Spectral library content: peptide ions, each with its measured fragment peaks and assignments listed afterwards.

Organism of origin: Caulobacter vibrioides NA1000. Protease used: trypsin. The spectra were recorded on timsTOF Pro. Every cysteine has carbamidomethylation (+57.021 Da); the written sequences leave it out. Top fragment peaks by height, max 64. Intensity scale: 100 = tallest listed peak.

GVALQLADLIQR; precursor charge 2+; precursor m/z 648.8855
1278.735|5
1140.671|11 "y10"
1069.635|2 "y9"
1069.631|14
1051.610|4
957.506|2
956.551|79 "y8"
940.541|3
940.514|3
939.566|4
939.524|11 "y8-NH3"
937.543|21
924.523|2
881.510|5 "b9"
828.493|92 "y7"
794.411|2
738.421|3
725.393|4
715.409|100 "y6"
644.370|43 "y5"
639.890|3
631.364|3
610.326|4
592.347|3
582.361|4 "b6"
565.336|4 "b6-NH3"
554.367|5 "a6"
537.335|5
535.329|4
529.344|35 "y4"
524.287|3
511.316|4
483.296|2
466.284|3
454.300|3
452.253|6 "b5-NH3"
441.281|12
438.269|6
429.234|3
427.305|2
426.255|4
416.260|13 "y3"
412.259|2
411.186|5
409.280|2
407.233|2
382.219|4
381.214|4
370.209|3
356.237|4
356.191|3
355.238|2
353.213|6
341.218|10 "b4"
339.164|6
338.183|3
313.223|13 "a4"
313.188|10 "int. ALQ"
303.176|11 "y2"
301.149|2
287.152|3
283.139|2
228.133|12 "b3"
225.120|3
Posterior probability: 99%